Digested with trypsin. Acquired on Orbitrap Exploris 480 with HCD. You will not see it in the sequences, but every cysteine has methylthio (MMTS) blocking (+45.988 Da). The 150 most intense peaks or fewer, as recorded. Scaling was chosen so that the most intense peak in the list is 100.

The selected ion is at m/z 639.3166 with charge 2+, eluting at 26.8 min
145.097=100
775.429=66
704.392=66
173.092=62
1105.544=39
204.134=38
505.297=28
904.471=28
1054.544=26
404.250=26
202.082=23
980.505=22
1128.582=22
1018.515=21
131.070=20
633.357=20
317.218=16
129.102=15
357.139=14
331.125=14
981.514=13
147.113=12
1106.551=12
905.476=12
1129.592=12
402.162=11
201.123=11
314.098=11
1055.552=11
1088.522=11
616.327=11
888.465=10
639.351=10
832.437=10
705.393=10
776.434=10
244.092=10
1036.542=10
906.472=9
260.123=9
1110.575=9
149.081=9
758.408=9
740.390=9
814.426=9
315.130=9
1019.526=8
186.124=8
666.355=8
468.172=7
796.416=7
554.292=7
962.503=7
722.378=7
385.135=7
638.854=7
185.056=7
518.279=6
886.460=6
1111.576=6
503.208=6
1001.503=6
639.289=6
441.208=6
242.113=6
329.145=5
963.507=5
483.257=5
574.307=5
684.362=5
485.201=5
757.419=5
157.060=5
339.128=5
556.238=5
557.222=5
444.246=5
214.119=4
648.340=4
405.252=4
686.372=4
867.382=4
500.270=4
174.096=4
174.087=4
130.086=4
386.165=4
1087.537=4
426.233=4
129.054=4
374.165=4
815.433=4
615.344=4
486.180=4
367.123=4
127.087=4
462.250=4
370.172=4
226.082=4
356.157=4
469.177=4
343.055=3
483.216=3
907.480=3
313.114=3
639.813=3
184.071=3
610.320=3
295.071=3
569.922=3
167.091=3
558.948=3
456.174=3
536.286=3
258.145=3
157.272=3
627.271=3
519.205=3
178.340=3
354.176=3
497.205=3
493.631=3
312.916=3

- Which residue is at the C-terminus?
  K (lysine).

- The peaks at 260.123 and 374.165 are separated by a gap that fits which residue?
  Peak-to-peak difference 114.042; matches asparagine (N), residue mass 114.043.

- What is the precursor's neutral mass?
  Using (m/z − 1.00728) × 2, the mass is 1276.619 Da.

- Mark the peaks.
  147.113: y_1
204.134: y_2
317.218: y_3
404.250: y_4
505.297: y_5
633.357: y_6
704.392: y_7
775.429: y_8
904.471: y_9
1018.515: y_10
1105.544: y_11
173.092: b_2
260.123: b_3
374.165: b_4
503.208: b_5
129.102: y_1-H2O
130.086: y_1-NH3
186.124: y_2-H2O
615.344: y_6-H2O
616.327: y_6-NH3
757.419: y_8-H2O
758.408: y_8-NH3
886.460: y_9-H2O
1087.537: y_11-H2O
1088.522: y_11-NH3
242.113: b_3-H2O
356.157: b_4-H2O
357.139: b_4-NH3
485.201: b_5-H2O
486.180: b_5-NH3
556.238: b_6-H2O
557.222: b_6-NH3
627.271: b_7-H2O
145.097: a_2
174.087: SN-CO internal
184.071: SN-H2O internal
201.123: SI internal
202.082: SN internal
226.082: NE-H2O internal
244.092: NE internal
258.145: SIG internal
313.114: SNE-H2O internal
315.130: NEA internal
331.125: SNE internal
386.165: NEAA internal
402.162: ASNE internal
174.096: b_2 13C
405.252: y_4 13C
705.393: y_7 13C
776.434: y_8 13C
905.476: y_9 13C
906.472: y_9 13C2
907.480: y_9 13C3
1019.526: y_10 13C
1106.551: y_11 13C

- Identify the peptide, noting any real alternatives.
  {"TASNEAAQTSIGK": "near certain, 99%"}

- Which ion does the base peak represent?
  m/z 145.097 represents a_2, namely the first 2 residues (TA), charge 1+, minus CO.

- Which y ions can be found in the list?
  y1, y2, y3, y4, y5, y6, y7, y8, y9, y10 and y11.

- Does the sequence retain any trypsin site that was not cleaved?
  There are none.

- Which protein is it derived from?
  eIF-4F 25 kDa subunit (AXG93_3016s1100, A0A176WBP8), residues 248 to 260; it is shared, with other genes numbering 1.